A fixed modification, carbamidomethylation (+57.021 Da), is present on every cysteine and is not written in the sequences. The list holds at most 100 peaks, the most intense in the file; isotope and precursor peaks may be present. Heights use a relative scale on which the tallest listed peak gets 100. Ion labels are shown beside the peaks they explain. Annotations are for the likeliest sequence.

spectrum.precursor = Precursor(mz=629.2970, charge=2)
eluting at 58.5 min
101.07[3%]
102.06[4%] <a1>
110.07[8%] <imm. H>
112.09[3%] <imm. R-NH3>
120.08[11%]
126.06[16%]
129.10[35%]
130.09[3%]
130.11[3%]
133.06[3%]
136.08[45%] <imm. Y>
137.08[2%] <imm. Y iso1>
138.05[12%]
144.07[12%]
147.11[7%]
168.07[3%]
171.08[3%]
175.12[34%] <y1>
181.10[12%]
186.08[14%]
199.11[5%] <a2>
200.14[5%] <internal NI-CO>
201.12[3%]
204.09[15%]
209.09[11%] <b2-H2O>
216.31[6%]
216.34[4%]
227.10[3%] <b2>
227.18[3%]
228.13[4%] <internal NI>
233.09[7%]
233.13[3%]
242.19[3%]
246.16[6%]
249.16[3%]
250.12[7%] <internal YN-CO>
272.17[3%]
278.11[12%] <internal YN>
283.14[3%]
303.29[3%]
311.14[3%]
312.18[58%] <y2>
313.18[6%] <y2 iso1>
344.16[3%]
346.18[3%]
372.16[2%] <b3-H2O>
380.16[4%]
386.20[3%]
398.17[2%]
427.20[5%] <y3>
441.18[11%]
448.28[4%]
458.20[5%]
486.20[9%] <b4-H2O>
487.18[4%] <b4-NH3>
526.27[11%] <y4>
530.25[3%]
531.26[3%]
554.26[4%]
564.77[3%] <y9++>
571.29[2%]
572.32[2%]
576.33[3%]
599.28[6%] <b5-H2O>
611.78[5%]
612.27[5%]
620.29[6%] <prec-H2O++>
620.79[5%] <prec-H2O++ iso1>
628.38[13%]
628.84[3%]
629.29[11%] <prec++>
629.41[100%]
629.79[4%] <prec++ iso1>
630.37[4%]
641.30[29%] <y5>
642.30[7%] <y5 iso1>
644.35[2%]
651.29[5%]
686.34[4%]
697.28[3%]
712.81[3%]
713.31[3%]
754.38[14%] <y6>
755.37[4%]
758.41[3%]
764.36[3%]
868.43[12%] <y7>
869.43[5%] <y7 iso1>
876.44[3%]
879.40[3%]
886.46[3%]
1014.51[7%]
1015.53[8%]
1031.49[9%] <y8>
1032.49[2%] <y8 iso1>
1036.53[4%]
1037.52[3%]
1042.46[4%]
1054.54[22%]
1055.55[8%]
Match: EPYNIDVDHR
Match confidence: near certain, 99%
Could also be: none
Theoretical neutral mass: 1256.5786 Da | Mass error: +0.7 ppm | Explained intensity: 42% | Bond coverage: 9 of 9 | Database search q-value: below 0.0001 | Source protein: Contactin-associated protein-like 2 (CNTNAP2, Q9UHC6) | Protein positions: 1096-1105 | Stretches of unproven order: none

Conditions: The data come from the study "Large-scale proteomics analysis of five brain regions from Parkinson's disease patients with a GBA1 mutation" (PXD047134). Source organism: Homo sapiens. Protease for the digest: trypsin. The spectra come from Q Exactive HF, and fragmentation was by HCD.